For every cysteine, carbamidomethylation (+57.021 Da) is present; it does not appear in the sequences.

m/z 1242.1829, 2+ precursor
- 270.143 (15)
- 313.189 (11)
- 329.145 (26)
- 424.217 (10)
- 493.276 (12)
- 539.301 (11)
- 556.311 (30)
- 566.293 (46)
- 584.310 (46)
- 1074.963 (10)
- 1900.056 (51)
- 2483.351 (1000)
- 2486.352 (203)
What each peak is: 556.31 a(7), 566.29 b(7)-H2O, 584.31 b(7), 1900.06 y(20), 2483.35 precursor
Best candidate: GLGDAAVPATIPAPVEAAPAKAEAAPK
P(correct): 60%
Competing matches: something unlisted, probability 40%
Precursor neutral mass: 2482.351 Da

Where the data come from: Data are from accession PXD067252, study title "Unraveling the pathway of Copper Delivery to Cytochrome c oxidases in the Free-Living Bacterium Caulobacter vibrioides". The sample was obtained from Caulobacter vibrioides NA1000. Experimental condition: strain: NA1000; material: whole cells. Proteolysis: trypsin. For these measurements the instrument was timsTOF Pro.